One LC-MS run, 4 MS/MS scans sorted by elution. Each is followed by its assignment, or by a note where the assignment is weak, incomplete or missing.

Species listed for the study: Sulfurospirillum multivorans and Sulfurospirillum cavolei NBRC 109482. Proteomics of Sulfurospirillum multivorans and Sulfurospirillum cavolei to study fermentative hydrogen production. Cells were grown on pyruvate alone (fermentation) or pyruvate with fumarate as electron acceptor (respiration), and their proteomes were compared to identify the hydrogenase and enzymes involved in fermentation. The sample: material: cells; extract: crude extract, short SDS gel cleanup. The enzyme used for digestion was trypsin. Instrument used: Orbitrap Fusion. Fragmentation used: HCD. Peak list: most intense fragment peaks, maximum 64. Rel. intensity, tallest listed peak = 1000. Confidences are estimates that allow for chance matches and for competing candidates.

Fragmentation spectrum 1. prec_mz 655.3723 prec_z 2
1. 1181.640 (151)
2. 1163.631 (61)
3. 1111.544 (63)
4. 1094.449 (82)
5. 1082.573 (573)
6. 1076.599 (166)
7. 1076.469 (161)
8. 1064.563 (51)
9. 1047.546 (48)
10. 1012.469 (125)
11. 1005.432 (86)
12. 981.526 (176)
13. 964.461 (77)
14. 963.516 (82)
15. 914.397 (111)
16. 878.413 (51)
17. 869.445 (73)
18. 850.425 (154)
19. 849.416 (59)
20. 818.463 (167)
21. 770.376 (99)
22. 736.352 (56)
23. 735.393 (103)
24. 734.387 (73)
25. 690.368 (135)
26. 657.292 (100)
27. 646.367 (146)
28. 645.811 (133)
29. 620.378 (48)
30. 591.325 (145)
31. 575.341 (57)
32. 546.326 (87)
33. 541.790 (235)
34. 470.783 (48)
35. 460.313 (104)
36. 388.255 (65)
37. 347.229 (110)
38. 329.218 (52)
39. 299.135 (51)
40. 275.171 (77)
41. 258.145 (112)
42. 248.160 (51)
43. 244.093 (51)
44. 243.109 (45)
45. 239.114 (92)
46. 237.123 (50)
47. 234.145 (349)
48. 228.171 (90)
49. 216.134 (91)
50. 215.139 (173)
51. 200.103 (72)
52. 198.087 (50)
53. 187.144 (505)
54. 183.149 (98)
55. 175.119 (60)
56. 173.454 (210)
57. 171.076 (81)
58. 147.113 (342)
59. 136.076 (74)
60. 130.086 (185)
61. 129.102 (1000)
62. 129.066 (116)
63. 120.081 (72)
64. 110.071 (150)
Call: KVTYKDDILSK (confidence 99%)
Theoretical neutral mass: 1308.7289 Da; Bond coverage: 10 of 10; Order taken from the database: none
Annotated peaks:
1. 1181.640 (151) y10
2. 1163.631 (61) b10
3. 1111.544 (63) unknown
4. 1094.449 (82) unknown
5. 1082.573 (573) y9
6. 1076.599 (166) b9
7. 1076.469 (161) unknown
8. 1064.563 (51) y9-H2O
9. 1047.546 (48) unknown
10. 1012.469 (125) unknown
11. 1005.432 (86) unknown
12. 981.526 (176) y8
13. 964.461 (77) unknown
14. 963.516 (82) b8
15. 914.397 (111) unknown
16. 878.413 (51) unknown
17. 869.445 (73) unknown
18. 850.425 (154) b7
19. 849.416 (59) unknown
20. 818.463 (167) y7
21. 770.376 (99) unknown
22. 736.352 (56) unknown
23. 735.393 (103) unknown
24. 734.387 (73) unknown
25. 690.368 (135) y6
26. 657.292 (100) unknown
27. 646.367 (146) p-H2O 2+
28. 645.811 (133) unknown
29. 620.378 (48) b5
30. 591.325 (145) y10 2+
31. 575.341 (57) y5
32. 546.326 (87) unknown
33. 541.790 (235) y9 2+
34. 470.783 (48) unknown
35. 460.313 (104) y4
36. 388.255 (65) unknown
37. 347.229 (110) y3
38. 329.218 (52) b3
39. 299.135 (51) unknown
40. 275.171 (77) unknown
41. 258.145 (112) unknown
42. 248.160 (51) unknown
43. 244.093 (51) unknown
44. 243.109 (45) unknown
45. 239.114 (92) unknown
46. 237.123 (50) unknown
47. 234.145 (349) y2
48. 228.171 (90) b2
49. 216.134 (91) y2-H2O
50. 215.139 (173) unknown
51. 200.103 (72) unknown
52. 198.087 (50) unknown
53. 187.144 (505) unknown
54. 183.149 (98) unknown
55. 175.119 (60) unknown
56. 173.454 (210) unknown
57. 171.076 (81) unknown
58. 147.113 (342) y1
59. 136.076 (74) imm. Y
60. 130.086 (185) y1-NH3
61. 129.102 (1000) y1-H2O
62. 129.066 (116) unknown
63. 120.081 (72) unknown
64. 110.071 (150) unknown
Apparently also in the isolation window: AQNQVIAYM[+15.9949]EK, 2+, precursor 655.82. Ions: b2 200.103, y5 657.292, y6 770.376, y7 869.445, y9 1111.544

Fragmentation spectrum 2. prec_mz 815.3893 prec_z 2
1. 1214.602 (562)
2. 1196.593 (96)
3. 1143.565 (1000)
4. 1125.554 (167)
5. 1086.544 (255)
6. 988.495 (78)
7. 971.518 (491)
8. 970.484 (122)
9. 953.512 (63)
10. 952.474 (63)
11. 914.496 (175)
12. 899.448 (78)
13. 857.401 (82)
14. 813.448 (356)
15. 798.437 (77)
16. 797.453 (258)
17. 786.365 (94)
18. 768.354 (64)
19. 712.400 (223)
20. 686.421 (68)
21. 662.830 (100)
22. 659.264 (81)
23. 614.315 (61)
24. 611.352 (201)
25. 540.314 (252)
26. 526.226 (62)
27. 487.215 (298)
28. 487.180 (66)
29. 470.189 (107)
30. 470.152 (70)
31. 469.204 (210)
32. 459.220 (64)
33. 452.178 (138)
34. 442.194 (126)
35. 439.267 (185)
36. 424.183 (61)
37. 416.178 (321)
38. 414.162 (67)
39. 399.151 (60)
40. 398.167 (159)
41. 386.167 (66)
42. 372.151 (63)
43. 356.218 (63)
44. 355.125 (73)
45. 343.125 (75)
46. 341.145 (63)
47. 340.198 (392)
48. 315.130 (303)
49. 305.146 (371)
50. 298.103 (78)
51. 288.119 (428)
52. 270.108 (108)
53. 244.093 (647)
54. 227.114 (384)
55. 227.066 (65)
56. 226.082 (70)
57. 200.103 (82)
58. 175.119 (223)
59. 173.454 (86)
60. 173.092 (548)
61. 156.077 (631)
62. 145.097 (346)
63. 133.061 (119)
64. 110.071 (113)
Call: QEPDGLASVNSDELR (confidence 60%)
Annotated peaks:
1. 1214.602 (562) unknown
2. 1196.593 (96) unknown
3. 1143.565 (1000) y11-NH3
4. 1125.554 (167) unknown
5. 1086.544 (255) y10-NH3
6. 988.495 (78) unknown
7. 971.518 (491) unknown
8. 970.484 (122) unknown
9. 953.512 (63) unknown
10. 952.474 (63) unknown
11. 914.496 (175) unknown
12. 899.448 (78) unknown
13. 857.401 (82) unknown
14. 813.448 (356) unknown
15. 798.437 (77) unknown
16. 797.453 (258) unknown
17. 786.365 (94) unknown
18. 768.354 (64) unknown
19. 712.400 (223) unknown
20. 686.421 (68) unknown
21. 662.830 (100) unknown
22. 659.264 (81) unknown
23. 614.315 (61) unknown
24. 611.352 (201) unknown
25. 540.314 (252) unknown
26. 526.226 (62) unknown
27. 487.215 (298) unknown
28. 487.180 (66) unknown
29. 470.189 (107) b4
30. 470.152 (70) unknown
31. 469.204 (210) unknown
32. 459.220 (64) unknown
33. 452.178 (138) b4-H2O
34. 442.194 (126) a4
35. 439.267 (185) unknown
36. 424.183 (61) unknown
37. 416.178 (321) unknown
38. 414.162 (67) unknown
39. 399.151 (60) unknown
40. 398.167 (159) unknown
41. 386.167 (66) unknown
42. 372.151 (63) unknown
43. 356.218 (63) unknown
44. 355.125 (73) unknown
45. 343.125 (75) unknown
46. 341.145 (63) unknown
47. 340.198 (392) unknown
48. 315.130 (303) unknown
49. 305.146 (371) unknown
50. 298.103 (78) unknown
51. 288.119 (428) unknown
52. 270.108 (108) unknown
53. 244.093 (647) unknown
54. 227.114 (384) unknown
55. 227.066 (65) unknown
56. 226.082 (70) unknown
57. 200.103 (82) unknown
58. 175.119 (223) y1
59. 173.454 (86) unknown
60. 173.092 (548) unknown
61. 156.077 (631) unknown
62. 145.097 (346) unknown
63. 133.061 (119) unknown
64. 110.071 (113) unknown

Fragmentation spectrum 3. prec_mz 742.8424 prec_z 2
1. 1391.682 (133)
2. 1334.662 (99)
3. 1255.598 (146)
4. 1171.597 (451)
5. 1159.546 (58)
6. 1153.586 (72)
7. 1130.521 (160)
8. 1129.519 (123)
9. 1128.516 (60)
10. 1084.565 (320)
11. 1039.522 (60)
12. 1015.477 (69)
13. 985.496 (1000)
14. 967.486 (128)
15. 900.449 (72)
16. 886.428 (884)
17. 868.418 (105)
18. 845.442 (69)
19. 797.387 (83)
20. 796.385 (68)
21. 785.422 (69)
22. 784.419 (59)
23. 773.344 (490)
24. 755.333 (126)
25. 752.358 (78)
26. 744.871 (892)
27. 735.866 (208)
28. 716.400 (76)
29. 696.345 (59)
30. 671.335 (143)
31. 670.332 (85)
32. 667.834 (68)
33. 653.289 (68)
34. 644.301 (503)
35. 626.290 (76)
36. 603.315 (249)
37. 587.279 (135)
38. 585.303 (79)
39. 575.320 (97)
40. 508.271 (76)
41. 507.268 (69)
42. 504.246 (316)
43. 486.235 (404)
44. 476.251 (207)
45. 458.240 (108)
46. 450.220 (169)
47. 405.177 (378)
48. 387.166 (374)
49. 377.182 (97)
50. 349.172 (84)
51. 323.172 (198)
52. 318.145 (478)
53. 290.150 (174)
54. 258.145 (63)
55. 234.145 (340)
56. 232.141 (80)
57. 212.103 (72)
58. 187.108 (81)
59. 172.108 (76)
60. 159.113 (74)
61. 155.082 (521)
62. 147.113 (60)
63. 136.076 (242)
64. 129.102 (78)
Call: GTAQNDDIYFQGR (confidence 90%)
Theoretical neutral mass: 1483.6692 Da; Bond coverage: 3 of 12; Order taken from the database: G1-I8, F10-Q11, G12-R13
Annotated peaks:
1. 1391.682 (133) unknown
2. 1334.662 (99) unknown
3. 1255.598 (146) unknown
4. 1171.597 (451) unknown
5. 1159.546 (58) unknown
6. 1153.586 (72) unknown
7. 1130.521 (160) unknown
8. 1129.519 (123) unknown
9. 1128.516 (60) unknown
10. 1084.565 (320) unknown
11. 1039.522 (60) unknown
12. 1015.477 (69) unknown
13. 985.496 (1000) unknown
14. 967.486 (128) unknown
15. 900.449 (72) unknown
16. 886.428 (884) unknown
17. 868.418 (105) unknown
18. 845.442 (69) unknown
19. 797.387 (83) unknown
20. 796.385 (68) unknown
21. 785.422 (69) unknown
22. 784.419 (59) unknown
23. 773.344 (490) unknown
24. 755.333 (126) unknown
25. 752.358 (78) unknown
26. 744.871 (892) unknown
27. 735.866 (208) unknown
28. 716.400 (76) unknown
29. 696.345 (59) unknown
30. 671.335 (143) unknown
31. 670.332 (85) y5
32. 667.834 (68) unknown
33. 653.289 (68) unknown
34. 644.301 (503) unknown
35. 626.290 (76) unknown
36. 603.315 (249) unknown
37. 587.279 (135) unknown
38. 585.303 (79) unknown
39. 575.320 (97) unknown
40. 508.271 (76) unknown
41. 507.268 (69) y4
42. 504.246 (316) unknown
43. 486.235 (404) unknown
44. 476.251 (207) unknown
45. 458.240 (108) unknown
46. 450.220 (169) unknown
47. 405.177 (378) unknown
48. 387.166 (374) unknown
49. 377.182 (97) unknown
50. 349.172 (84) unknown
51. 323.172 (198) unknown
52. 318.145 (478) unknown
53. 290.150 (174) unknown
54. 258.145 (63) unknown
55. 234.145 (340) unknown
56. 232.141 (80) y2
57. 212.103 (72) b3-H2O
58. 187.108 (81) unknown
59. 172.108 (76) unknown
60. 159.113 (74) unknown
61. 155.082 (521) unknown
62. 147.113 (60) unknown
63. 136.076 (242) imm. Y
64. 129.102 (78) unknown

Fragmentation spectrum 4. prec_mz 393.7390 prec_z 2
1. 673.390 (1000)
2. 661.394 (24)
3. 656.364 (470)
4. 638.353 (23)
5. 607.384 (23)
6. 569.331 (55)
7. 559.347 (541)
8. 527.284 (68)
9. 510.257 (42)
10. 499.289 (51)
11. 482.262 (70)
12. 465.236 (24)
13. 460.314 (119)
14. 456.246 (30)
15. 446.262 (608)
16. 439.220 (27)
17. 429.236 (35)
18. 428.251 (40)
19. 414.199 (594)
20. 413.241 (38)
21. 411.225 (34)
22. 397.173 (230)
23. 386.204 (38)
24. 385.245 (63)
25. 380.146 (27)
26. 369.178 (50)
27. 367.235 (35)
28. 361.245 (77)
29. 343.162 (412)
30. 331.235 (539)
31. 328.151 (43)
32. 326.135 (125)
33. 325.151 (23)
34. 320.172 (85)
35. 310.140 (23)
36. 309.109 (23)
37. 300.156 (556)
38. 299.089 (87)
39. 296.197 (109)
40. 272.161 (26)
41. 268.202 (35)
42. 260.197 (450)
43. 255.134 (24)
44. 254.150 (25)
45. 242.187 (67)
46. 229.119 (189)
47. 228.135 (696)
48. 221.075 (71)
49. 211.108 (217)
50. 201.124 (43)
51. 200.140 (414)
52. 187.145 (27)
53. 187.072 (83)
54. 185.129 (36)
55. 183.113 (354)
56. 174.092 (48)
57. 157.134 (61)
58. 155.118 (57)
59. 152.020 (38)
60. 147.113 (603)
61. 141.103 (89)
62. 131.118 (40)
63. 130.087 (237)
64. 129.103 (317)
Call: INIDALK (confidence 85%) or INIDAIK (confidence 15%)
The sequence fits with Ile and with Leu.
Theoretical neutral mass: 785.4647 Da; Bond coverage: 6 of 6; Order taken from the database: none
Annotated peaks (best match):
1. 673.390 (1000) y6
2. 661.394 (24) unknown
3. 656.364 (470) y6-NH3
4. 638.353 (23) unknown
5. 607.384 (23) unknown
6. 569.331 (55) unknown
7. 559.347 (541) y5
8. 527.284 (68) b5
9. 510.257 (42) b5-NH3
10. 499.289 (51) a5
11. 482.262 (70) unknown
12. 465.236 (24) unknown
13. 460.314 (119) unknown
14. 456.246 (30) b4
15. 446.262 (608) y4
16. 439.220 (27) b4-NH3
17. 429.236 (35) y4-NH3
18. 428.251 (40) y4-H2O
19. 414.199 (594) internal NIDA
20. 413.241 (38) internal IDAL
21. 411.225 (34) unknown
22. 397.173 (230) unknown
23. 386.204 (38) unknown
24. 385.245 (63) unknown
25. 380.146 (27) unknown
26. 369.178 (50) unknown
27. 367.235 (35) unknown
28. 361.245 (77) unknown
29. 343.162 (412) internal NID
30. 331.235 (539) y3
31. 328.151 (43) unknown
32. 326.135 (125) unknown
33. 325.151 (23) unknown
34. 320.172 (85) unknown
35. 310.140 (23) unknown
36. 309.109 (23) unknown
37. 300.156 (556) internal IDA
38. 299.089 (87) unknown
39. 296.197 (109) unknown
40. 272.161 (26) unknown
41. 268.202 (35) unknown
42. 260.197 (450) y2
43. 255.134 (24) unknown
44. 254.150 (25) unknown
45. 242.187 (67) y2-H2O
46. 229.119 (189) internal ID
47. 228.135 (696) b2
48. 221.075 (71) unknown
49. 211.108 (217) b2-NH3
50. 201.124 (43) internal ID-CO
51. 200.140 (414) a2
52. 187.145 (27) unknown
53. 187.072 (83) internal DA
54. 185.129 (36) internal AL
55. 183.113 (354) unknown
56. 174.092 (48) unknown
57. 157.134 (61) internal AL-CO
58. 155.118 (57) unknown
59. 152.020 (38) unknown
60. 147.113 (603) y1
61. 141.103 (89) unknown
62. 131.118 (40) unknown
63. 130.087 (237) y1-NH3
64. 129.103 (317) y1-H2O